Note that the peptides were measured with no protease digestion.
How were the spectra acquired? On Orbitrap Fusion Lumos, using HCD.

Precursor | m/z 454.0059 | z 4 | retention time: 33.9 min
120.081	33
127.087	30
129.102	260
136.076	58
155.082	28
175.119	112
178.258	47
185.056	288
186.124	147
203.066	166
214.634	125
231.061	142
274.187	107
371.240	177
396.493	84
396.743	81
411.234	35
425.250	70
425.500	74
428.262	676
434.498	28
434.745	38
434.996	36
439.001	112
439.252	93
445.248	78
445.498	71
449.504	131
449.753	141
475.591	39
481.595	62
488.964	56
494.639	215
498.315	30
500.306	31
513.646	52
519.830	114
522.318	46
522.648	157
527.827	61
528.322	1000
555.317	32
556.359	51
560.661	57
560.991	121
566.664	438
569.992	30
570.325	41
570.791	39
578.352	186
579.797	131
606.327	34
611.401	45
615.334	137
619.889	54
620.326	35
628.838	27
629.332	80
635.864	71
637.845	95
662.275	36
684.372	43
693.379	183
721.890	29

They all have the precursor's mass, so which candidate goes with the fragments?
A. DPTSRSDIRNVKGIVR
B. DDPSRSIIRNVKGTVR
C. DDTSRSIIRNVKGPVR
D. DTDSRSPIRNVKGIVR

(C)
Matched b and y ion counts: 3 for A, 5 for B, 19 for C and 6 for D.

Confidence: near certain, 99%
Fragment matches: GP-CO internal = 127.087, GP internal = 155.082, y1 = 175.119, y3++ = 186.124, a2 = 203.066, y4++ = 214.634, b2 = 231.061, y2 = 274.187, y3 = 371.240, y14++++ = 396.493, y14++++ 13C = 396.743, y4-NH3 = 411.234, y15++++ = 425.250, y15++++ 13C = 425.500, y4 = 428.262, p-H2O++++ = 449.504, p-NH3++++ = 449.753, b13+++ = 481.595, y13+++ = 494.639, RNVK internal = 498.315, y9++ = 519.830, y14+++ = 528.322, y5 = 556.359, y15+++ = 566.664, b10-H2O++ = 570.791, b10++ = 579.797, y11++ = 619.889, b11-H2O++ = 620.326, b11++ = 629.332, b6 = 662.275, b12-H2O++ = 684.372, b12++ = 693.379, b13++ = 721.890